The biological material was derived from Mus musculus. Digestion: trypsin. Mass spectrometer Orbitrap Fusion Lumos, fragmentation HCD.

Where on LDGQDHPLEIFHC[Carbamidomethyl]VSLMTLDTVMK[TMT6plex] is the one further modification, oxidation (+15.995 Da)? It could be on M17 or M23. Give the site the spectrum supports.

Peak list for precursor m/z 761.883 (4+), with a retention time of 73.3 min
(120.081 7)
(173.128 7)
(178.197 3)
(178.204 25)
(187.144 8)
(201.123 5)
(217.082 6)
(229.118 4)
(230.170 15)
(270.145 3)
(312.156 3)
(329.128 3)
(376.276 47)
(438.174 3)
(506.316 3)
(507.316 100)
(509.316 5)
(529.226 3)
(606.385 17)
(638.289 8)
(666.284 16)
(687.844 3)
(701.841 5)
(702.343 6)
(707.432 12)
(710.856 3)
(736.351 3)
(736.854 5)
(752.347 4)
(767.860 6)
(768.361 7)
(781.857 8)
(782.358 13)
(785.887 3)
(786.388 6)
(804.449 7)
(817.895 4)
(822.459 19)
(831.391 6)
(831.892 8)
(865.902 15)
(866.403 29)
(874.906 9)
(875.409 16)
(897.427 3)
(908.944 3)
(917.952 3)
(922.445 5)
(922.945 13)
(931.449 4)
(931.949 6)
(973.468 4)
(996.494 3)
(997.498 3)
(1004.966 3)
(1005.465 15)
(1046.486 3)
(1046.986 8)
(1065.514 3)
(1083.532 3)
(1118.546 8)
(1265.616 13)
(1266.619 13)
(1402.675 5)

The answer is M17, corresponding to LDGQDHPLEIFHC[Carbamidomethyl]VSLM[Oxidation]TLDTVMK[TMT6plex]. y2 at 507.316, y3 at 606.385 and y5 at 822.459 can be matched with the modification on M17, but not with it on M23.

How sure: 99%
Peak annotations: 376.276 = y1 | 507.316 = y2 | 606.385 = y3 | 707.432 = y4 | 822.459 = y5 | 229.118 = b2 | 529.226 = b5 | 666.284 = b6 | 1005.465 = b9 | 1118.546 = b10 | 1265.616 = b11 | 1402.675 = b12 | 701.841 = b12++ | 781.857 = b13++ | 831.391 = b14++ | 874.906 = b15++ | 931.449 = b16++ | 1004.966 = b17++ | 804.449 = y5-H2O | 865.902 = b15-H2O++ | 922.445 = b16-H2O++ | 1046.486 = b18-H2O++ | 1046.986 = b18-NH3++ | 201.123 = a2 | 638.289 = a6 | 217.082 = DT internal | 438.174 = GQDH internal | 120.081 = imm. F | 230.170 = intact tag | 702.343 = b12++ 13C | 782.358 = b13++ 13C | 831.892 = b14++ 13C | 866.403 = b15-H2O++ 13C | 875.409 = b15++ 13C | 931.949 = b16++ 13C | 1266.619 = b11 13C